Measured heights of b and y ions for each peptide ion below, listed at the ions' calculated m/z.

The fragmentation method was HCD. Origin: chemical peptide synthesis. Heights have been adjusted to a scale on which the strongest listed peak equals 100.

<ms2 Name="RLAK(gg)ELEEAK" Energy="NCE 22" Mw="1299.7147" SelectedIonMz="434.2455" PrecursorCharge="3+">
<mz_array>147.113 218.150 270.192 292.187 295.163 341.230 347.193 356.709 413.251 476.235 477.772 480.753 516.272 542.293 577.812 583.367 589.319 712.410 718.362</mz_array>
<intensity_array>16 42 11 46 9 39 17 54 49 100 14 19 6 19 11 7 93 16 65</intensity_array>
<ann>"y1" "y2" "b2" "b4++" "y5++" "b3" "y3" "b5++" "b6++" "y4" "b7++" "y7++" "y8++" "b8++" "b9++" "b4" "y5" "b5" "y6"</ann>
</ms2>

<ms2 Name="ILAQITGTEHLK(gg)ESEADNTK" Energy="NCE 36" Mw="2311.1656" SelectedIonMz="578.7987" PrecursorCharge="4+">
<mz_array>147.113 227.175 248.160 298.213 362.203 426.271 477.230 548.267 677.310 693.336 757.858 764.342 808.382 836.892 887.416 893.385 943.958 1135.523 1248.607 1385.666</mz_array>
<intensity_array>36 81 33 10 47 17 29 56 20 38 12 43 17 55 100 37 42 49 22 16</intensity_array>
<ann>"y1" "b2" "y2" "b3" "y3" "b4" "y4" "y5" "y6" "y11++" "y12++" "y7" "y13++" "y14++" "y15++" "y8" "y16++" "y9" "y10" "y11"</ann>
</ms2>

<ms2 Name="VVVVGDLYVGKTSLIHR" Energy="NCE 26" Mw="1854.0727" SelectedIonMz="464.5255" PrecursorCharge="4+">
<mz_array>175.119 199.144 298.213 312.178 391.896 425.262 427.764 429.591 456.275 486.940 505.809 519.963 538.346 552.986 569.329 587.341 625.378 643.883 701.396 726.426 729.907 779.441 828.975 854.521 911.542 1010.611</mz_array>
<intensity_array>3 42 6 4 2 4 1 1 9 6 14 9 2 4 2 17 3 10 7 7 100 30 1 1 7 3</intensity_array>
<ann>"y1" "b2" "b3" "y2" "y10+++" "y3" "y7++" "y11+++" "y8++" "y13+++" "y9++" "y14+++" "y4" "y15+++" "b6" "y10++" "y5" "y11++" "y12++" "y6" "y13++" "y14++" "y15++" "y7" "y8" "y9"</ann>
</ms2>

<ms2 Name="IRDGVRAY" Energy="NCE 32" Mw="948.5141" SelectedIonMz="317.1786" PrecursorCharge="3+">
<mz_array>182.081 253.118 270.192 349.209 385.219 409.219 418.722 442.241 508.288 541.309 565.309 680.336</mz_array>
<intensity_array>63 8 14 45 23 92 100 38 17 15 29 14</intensity_array>
<ann>"y1" "y2" "b2" "b6++" "b3" "y3" "y7++" "b4" "y4" "b5" "y5" "y6"</ann>
</ms2>

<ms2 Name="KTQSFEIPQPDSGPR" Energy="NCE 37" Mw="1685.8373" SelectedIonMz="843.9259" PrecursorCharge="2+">
<mz_array>175.119 230.150 272.172 329.193 358.208 416.225 445.241 531.252 592.309 628.305 721.352 756.363 834.436 853.416 966.500 1095.543 1242.611 1329.643 1457.702 1558.750</mz_array>
<intensity_array>3 3 3 4 3 54 2 2 2 15 8 2 4 100 23 18 14 20 6 8</intensity_array>
<ann>"y1" "b2" "y2" "y3" "b3" "y4" "b4" "y5" "b5" "y6" "b6" "y7" "b7" "y8" "y9" "y10" "y11" "y12" "y13" "y14"</ann>
</ms2>

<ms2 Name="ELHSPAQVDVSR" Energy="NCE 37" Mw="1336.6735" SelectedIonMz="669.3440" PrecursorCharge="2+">
<mz_array>175.119 262.151 361.219 380.193 436.235 467.225 476.246 548.281 575.315 703.373 774.410 871.463 958.495 1095.554</mz_array>
<intensity_array>10 3 30 38 2 8 5 4 6 5 9 100 50 5</intensity_array>
<ann>"y1" "y2" "y3" "b3" "y8++" "b4" "y4" "y10++" "y5" "y6" "y7" "y8" "y9" "y10"</ann>
</ms2>

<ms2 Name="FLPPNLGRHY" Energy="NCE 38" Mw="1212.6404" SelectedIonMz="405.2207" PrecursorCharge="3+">
<mz_array>182.081 261.160 319.140 323.177 380.198 428.725 475.241 477.251 532.263 645.347 759.390 856.442</mz_array>
<intensity_array>11 7 26 1 5 45 4 20 40 47 90 100</intensity_array>
<ann>"y1" "b2" "y2" "y5++" "y6++" "y7++" "y3" "y8++" "y4" "y5" "y6" "y7"</ann>
</ms2>

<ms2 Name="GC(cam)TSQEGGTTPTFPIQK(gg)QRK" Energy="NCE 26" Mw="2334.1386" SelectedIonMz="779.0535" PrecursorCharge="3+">
<mz_array>218.059 319.107 506.307 534.198 663.240 678.891 729.415 779.939 808.449 836.960 901.481 965.511 1009.027 1011.606 1059.551 1158.674 1356.775</mz_array>
<intensity_array>13 7 13 3 6 26 13 7 19 100 64 25 40 15 29 4 11</intensity_array>
<ann>"b2" "b3" "y7++" "b5" "b6" "y10++" "y11++" "y12++" "y13++" "y14++" "y15++" "y16++" "y17++" "y7" "y18++" "y8" "y10"</ann>
</ms2>

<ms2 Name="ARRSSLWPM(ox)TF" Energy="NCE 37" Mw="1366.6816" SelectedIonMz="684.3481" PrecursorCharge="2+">
<mz_array>166.086 228.146 267.134 279.659 336.201 384.247 414.169 429.241 477.767 511.222 551.285 558.311 601.809 671.395 857.474</mz_array>
<intensity_array>93 7 100 14 25 18 14 96 89 64 18 14 14 43 61</intensity_array>
<ann>"y1" "b2" "y2" "b5++" "b6++" "b3" "y3" "b7++" "b8++" "y4" "b9++" "b5" "b10++" "b6" "b7"</ann>
</ms2>

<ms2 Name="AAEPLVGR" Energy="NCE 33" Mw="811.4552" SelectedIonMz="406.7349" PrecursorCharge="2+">
<mz_array>143.081 175.119 232.140 271.176 272.124 331.209 444.293 541.346 670.388 741.425</mz_array>
<intensity_array>35 34 25 21 3 28 25 100 12 3</intensity_array>
<ann>"b2" "y1" "y2" "y5++" "b3" "y3" "y4" "y5" "y6" "y7"</ann>
</ms2>